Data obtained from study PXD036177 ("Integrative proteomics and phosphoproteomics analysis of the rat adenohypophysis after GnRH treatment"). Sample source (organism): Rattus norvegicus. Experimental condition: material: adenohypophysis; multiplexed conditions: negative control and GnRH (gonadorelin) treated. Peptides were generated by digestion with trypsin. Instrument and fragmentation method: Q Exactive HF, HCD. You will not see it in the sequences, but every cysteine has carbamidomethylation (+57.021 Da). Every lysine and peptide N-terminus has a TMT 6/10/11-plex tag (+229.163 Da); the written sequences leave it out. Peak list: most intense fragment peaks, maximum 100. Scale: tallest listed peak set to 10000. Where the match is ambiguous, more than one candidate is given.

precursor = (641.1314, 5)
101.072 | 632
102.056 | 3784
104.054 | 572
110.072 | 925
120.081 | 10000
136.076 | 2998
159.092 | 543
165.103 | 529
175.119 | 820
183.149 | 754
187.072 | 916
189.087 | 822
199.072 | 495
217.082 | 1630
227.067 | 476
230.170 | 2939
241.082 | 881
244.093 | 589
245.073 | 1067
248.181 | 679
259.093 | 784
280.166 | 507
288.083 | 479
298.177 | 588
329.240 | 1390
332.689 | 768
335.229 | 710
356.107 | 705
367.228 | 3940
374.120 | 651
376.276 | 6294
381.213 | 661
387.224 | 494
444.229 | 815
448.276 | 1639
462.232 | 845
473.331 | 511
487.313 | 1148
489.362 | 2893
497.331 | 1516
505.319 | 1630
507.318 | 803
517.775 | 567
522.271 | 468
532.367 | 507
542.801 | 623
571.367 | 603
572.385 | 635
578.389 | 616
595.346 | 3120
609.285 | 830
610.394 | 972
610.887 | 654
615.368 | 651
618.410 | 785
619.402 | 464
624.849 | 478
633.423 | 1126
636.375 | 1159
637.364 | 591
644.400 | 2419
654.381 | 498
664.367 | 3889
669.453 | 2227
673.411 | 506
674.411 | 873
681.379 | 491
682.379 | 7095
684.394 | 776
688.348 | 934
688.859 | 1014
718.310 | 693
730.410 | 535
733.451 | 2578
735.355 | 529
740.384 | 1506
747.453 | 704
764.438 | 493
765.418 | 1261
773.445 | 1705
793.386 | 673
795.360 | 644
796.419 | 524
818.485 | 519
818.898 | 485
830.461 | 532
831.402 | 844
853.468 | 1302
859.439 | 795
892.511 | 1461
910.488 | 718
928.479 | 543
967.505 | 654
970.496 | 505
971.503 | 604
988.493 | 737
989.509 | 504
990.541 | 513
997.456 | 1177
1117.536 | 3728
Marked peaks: 376.276 [y1] | 489.362 [y2] | 733.451 [y4] | 367.228 [y4^2+] | 674.411 [y7^2+] | 448.276 [b2] | 595.346 [b3] | 682.379 [b4] | 892.511 [b6] | 669.453 [y4-CH4SO] | 335.229 [y4-CH4SO^2+] | 730.410 [y8-NH3^2+] | 664.367 [b4-H2O] | 654.381 [a4] | 280.166 [int SPL-H2O] | 298.177 [int SPL] | 356.107 [int EED-H2O] | 374.120 [int EED] | 615.368 [int EQK] | 101.072 [Q immonium] | 102.056 [E immonium] | 104.054 [M immonium] | 120.081 [F immonium] | 230.170 [intact tag]
Putative peptide: FAFSPLSEEDEEDEQKEPM(ox)LK
Probability correct: 90%
Precursor mass error: +5.1 ppm; Share of listed intensity explained: 47%; Bonds covered: 8 of 20; Observed mass: 3200.621 Da; Residues the ladder does not order: F1-A2, P5-L6, S7-E14, Q15-E17, P18-M19
Likely interfering peptide: M(ox)FLQYYLNEQGDR [z=3] - 175.119 [y1] | 637.364 [b3] | 718.310 [y6] | 765.418 [b4] | 831.402 [y7] | 928.479 [b5]